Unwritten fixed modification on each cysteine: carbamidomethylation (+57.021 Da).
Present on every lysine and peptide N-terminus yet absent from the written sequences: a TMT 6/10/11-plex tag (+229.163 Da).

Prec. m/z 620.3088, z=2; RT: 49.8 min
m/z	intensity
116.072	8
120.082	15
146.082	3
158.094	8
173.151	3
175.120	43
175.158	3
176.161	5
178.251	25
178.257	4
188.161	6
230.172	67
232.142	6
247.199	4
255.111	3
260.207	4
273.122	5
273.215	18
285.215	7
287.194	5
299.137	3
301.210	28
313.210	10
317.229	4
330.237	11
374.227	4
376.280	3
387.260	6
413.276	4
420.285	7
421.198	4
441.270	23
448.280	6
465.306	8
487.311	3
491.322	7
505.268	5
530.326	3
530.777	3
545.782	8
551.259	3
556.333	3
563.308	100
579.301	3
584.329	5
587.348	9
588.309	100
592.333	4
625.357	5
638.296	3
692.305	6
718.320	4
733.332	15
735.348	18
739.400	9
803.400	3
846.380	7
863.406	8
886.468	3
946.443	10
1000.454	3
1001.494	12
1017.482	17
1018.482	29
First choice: M(ox)QPSNFDR (0.99)
Formula: C49[13C]4H83N14[15N]O17S | Matched intensity: 44% | Backbone bonds with an ion: 6 of 7 | Species: Desulfitobacterium hafniense
Fragment assignments:
  175.120 y1
  551.259 y4
  638.296 y5
  735.348 y6
  863.406 y7
  505.268 b2
  803.400 b5
  158.094 y1-NH3
  273.122 y2-NH3
  718.320 y6-NH3
  846.380 y7-NH3
  441.270 b2-CH4SO
  625.357 b4-CH4SO
  739.400 b5-CH4SO
  886.468 b6-CH4SO
  1001.494 b7-CH4SO
  588.309 prec-CH4SO²⁺
  120.082 Imm-F
  230.172 cleaved tag

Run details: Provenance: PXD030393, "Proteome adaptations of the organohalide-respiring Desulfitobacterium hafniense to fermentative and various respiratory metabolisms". The sample was prepared from Desulfitobacterium hafniense DCB-2. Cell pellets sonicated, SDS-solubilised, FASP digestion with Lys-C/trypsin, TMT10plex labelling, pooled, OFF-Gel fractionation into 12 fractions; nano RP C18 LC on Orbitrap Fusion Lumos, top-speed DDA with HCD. Experimental condition: strain: DCB-2; material: cells; extract: OFF-Gel peptide fraction; fraction: 07. The enzyme used for digestion was trypsin. Spectra were acquired by HCD fragmentation; the instrument was Orbitrap Fusion Lumos.